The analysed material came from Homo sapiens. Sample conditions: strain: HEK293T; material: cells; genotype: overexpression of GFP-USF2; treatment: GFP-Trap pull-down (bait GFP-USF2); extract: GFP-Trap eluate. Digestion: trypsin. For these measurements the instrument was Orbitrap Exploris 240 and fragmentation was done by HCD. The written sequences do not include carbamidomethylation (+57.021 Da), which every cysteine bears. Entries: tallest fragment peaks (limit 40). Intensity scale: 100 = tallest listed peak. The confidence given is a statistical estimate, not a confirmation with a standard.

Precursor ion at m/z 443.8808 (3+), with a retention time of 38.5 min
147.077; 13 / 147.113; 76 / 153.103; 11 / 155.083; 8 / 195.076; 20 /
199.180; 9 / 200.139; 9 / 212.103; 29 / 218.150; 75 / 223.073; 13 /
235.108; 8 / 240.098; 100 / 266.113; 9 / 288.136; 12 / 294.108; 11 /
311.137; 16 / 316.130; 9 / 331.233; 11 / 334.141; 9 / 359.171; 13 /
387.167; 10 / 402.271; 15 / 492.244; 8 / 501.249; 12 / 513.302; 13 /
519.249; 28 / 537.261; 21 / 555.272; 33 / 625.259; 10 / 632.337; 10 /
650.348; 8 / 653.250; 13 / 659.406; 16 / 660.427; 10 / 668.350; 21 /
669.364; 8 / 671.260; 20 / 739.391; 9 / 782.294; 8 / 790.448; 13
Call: EQADFALEALAK and an aluminium ion in place of three protons (+23.958 Da), position not fixed by the fragments
Est. probability: 0.45
Runners-up: EQADFAIEALAK, carrying an aluminium ion in place of three protons (+23.958 Da) at an undetermined site (0.45)
I/L variants: identical fragment masses.
Fragment ions under the best match: 147.113 -> y1, 200.139 -> y2-H2O, 218.150 -> y2, 240.098 -> b2-H2O, 311.137 -> b3-H2O, 331.233 -> y3, 334.141 -> internal ADF, 402.271 -> y4, 492.244 -> y9-H2O²⁺, 501.249 -> y9²⁺, 537.261 -> y5-H2O, 555.272 -> y5, 650.348 -> y6-H2O, 668.350 -> y6, 739.391 -> y7